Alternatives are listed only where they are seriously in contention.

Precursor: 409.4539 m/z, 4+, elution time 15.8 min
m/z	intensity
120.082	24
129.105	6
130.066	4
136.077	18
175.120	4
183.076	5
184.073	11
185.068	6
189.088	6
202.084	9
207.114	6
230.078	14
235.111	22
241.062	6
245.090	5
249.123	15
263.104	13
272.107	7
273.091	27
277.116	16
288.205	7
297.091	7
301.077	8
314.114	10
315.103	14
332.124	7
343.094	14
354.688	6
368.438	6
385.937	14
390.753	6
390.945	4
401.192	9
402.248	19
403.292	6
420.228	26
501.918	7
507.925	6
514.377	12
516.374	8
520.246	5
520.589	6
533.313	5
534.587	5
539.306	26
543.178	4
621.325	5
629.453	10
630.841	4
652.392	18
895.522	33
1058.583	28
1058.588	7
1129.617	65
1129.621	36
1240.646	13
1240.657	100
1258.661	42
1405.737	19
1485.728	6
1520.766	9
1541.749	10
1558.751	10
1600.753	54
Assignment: NDFEAYDKIHNIR 99%
Mods: none | Monoisotopic mass: 1633.7849 Da | Explained intensity: 46% | Bond coverage: 12 of 12 | Observed mass: 1633.786 Da | Residues the ladder does not order: none
Peak annotations: 120.082 Imm-F, 136.077 Imm-Y, 175.120 y1+, 202.084 a2+, 207.114 internal AY-CO, 230.078 b2+, 235.111 internal AY, 263.104 internal DF, 288.205 y2+, 390.753 y6++, 402.248 y3+, 420.228 y10+++, 539.306 y4+, 621.325 y10-NH3++, 652.392 y5+, 895.522 y7+, 1058.583 y8+, 1129.617 y9+, 1240.646 y10-H2O+, 1258.661 y10+, 1405.737 y11+, 1520.766 y12+

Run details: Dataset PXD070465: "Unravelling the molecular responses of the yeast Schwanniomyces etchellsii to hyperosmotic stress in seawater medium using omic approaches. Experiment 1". The sample: organism: Schwanniomyces etchellsii; strain: CECT 11406; material: yeast cells. Proteolysis: trypsin. Instrument: TripleTOF 6600+.